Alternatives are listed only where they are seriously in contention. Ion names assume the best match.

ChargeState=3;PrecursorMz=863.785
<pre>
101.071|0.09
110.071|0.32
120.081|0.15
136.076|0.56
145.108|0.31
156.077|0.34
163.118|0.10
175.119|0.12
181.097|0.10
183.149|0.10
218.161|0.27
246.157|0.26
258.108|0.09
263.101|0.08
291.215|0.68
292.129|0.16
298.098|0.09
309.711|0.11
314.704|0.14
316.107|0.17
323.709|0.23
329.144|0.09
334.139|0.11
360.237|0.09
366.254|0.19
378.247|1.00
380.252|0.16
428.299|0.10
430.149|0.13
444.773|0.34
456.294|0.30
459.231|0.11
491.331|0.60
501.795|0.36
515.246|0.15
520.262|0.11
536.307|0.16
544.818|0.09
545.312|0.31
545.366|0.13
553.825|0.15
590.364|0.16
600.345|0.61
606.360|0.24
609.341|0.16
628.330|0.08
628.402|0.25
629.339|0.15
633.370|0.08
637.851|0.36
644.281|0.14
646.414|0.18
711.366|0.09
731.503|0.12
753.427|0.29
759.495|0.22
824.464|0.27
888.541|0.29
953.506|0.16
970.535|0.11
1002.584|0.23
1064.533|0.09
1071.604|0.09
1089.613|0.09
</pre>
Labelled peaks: 291.215 [y1 +K[iTRAQ4plex]], 378.247 [y2 +S], 491.331 [y3 +I], 606.360 [y4 +D], 753.427 [y5 +F], 824.464 [y6 +A], 953.506 [y7 +E], 545.366 [b2 +[iTRAQ4plex]-K[iTRAQ4plex]Q], 646.414 [b3 +T], 323.709 [b3^2], 759.495 [b4 +I], 380.252 [b4^2], 888.541 [b5 +E], 444.773 [b5^2], 1002.584 [b6 +N], 501.795 [b6^2], 1089.613 [b7 +S], 545.312 [b7^2], 609.341 [b8^2 +Q], 637.851 [b9^2 +G], 360.237 [y2-H2O], 1064.533 [y8-NH3], 628.402 [b3-H2O], 314.704 [b3-H2O^2], 1071.604 [b7-H2O], 536.307 [b7-H2O^2], 629.339 [b9-NH3^2], 731.503 [a4], 258.108 [internal-QE], 263.101 [internal-FD], 292.129 [internal-YQ], 329.144 [internal-QEA], 334.139 [internal-AFD], 101.071 [Imm-Q], 120.081 [Imm-F], 136.076 [Imm-Y], 145.108 [cleaved tag]
Peptide matches:
  [iTRAQ4plex]-K[iTRAQ4plex]QTIENSQGAYQEAFDISK[iTRAQ4plex], very strong, 99%
Modified residues: an iTRAQ 4-plex tag on the N-terminus, an iTRAQ 4-plex tag on K1 and an iTRAQ 4-plex tag on K19; Molecular formula: C105[13C]9H181N28[15N]3O37; Monoisotopic mass: 2588.3448 Da; Bonds covered: 15 of 18; Organism: Mus musculus; Measured neutral mass: 2588.333 Da; Order not shown by the fragments: K1-Q2, A10-Q12

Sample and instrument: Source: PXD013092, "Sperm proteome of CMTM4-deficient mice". Sample origin: Mus musculus. The sample: material: sperm; itraq mix: Cmtm4 knockout and wild type. Protease: trypsin. Note that the instrument was Q Exactive.